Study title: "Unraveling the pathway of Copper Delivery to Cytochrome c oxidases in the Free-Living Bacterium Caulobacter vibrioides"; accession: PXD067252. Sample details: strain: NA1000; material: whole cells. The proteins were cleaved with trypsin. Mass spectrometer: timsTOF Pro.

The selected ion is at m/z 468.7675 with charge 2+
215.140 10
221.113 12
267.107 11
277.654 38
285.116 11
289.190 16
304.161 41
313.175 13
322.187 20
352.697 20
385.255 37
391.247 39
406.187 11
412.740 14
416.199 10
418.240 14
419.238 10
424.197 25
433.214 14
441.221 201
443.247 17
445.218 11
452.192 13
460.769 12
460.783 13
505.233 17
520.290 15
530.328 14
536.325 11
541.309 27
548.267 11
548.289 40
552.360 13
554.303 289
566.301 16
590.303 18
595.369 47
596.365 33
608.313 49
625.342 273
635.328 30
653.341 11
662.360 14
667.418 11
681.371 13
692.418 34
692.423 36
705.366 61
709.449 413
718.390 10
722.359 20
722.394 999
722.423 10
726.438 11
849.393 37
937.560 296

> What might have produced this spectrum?
1) TLPALHER, probability 99%

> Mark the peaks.
304.161 is y2, 441.221 is y3, 554.303 is y4, 277.654 is y4^2+, 625.342 is y5, 313.175 is y5^2+, 722.394 is y6, 418.240 is y7^2+, 215.140 is b2, 424.197 is y3-NH3, 608.313 is y5-NH3, 705.366 is y6-NH3, 352.697 is y6-H2O^2+, 267.107 is internal HE, 322.187 is internal ALH, 419.238 is internal PALH

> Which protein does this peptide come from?
precorrin-2 dehydrogenase (CCNA_00024, A0A0H3C2J6), residues 150 to 157.

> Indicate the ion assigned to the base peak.
The peak at m/z 722.394 is y6: the last 6 residues (PALHER), charge 1+.

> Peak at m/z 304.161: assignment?
The peak at m/z 304.161 is y2: the last 2 residues (ER), charge 1+.

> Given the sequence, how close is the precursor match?
From the calculated m/z, 468.7667, an error of +1.7 ppm follows.